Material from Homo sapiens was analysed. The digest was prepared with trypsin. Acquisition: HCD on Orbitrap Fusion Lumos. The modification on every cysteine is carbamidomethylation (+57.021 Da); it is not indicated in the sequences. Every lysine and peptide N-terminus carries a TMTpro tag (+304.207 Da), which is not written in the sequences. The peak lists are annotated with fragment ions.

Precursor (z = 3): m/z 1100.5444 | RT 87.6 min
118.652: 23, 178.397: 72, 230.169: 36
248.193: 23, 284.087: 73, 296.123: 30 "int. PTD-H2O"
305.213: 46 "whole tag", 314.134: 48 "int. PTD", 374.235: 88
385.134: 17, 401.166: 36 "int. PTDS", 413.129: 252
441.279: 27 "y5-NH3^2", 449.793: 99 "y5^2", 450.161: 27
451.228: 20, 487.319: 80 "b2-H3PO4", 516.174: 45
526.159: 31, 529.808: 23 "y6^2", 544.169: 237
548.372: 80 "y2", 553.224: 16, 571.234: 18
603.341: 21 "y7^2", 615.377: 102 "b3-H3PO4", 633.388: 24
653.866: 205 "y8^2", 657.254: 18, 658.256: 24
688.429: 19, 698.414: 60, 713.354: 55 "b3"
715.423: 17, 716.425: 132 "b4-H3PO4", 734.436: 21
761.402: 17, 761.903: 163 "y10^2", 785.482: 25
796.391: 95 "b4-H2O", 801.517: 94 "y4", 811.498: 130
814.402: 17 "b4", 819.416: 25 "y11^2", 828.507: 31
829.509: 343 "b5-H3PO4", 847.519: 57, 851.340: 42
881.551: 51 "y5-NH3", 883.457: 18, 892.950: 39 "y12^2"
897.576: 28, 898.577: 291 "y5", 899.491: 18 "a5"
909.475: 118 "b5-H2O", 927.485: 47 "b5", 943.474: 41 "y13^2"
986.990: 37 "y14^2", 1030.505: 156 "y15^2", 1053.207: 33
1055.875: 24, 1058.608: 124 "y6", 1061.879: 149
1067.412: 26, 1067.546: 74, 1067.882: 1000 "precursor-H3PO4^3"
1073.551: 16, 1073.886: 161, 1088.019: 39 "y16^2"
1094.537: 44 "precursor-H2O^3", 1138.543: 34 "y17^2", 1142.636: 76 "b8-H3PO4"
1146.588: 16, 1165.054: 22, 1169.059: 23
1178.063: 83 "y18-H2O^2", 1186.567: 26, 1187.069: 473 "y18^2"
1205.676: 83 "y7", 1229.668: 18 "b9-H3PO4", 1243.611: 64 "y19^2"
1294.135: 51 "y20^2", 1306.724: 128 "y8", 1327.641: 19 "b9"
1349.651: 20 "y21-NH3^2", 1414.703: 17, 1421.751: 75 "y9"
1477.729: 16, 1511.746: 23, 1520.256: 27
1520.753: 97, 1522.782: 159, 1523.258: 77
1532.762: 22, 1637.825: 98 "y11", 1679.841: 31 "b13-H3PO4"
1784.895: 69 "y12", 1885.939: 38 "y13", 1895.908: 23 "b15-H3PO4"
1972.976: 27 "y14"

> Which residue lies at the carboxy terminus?
Lysine, written K.

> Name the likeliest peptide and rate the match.
S(+79.97)LQTLPTDSSTFDTDTFCPPRPK
Est. probability: 0.99

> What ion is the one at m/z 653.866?
m/z 653.866 is labelled y8^2, which refers to the last 8 residues (TFCPPRPK), charge 2+.

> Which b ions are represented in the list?
b3, b4, b5 and b9.

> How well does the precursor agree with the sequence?
The calculated m/z equals 1100.5432; accordingly, the error equals +1.1 ppm.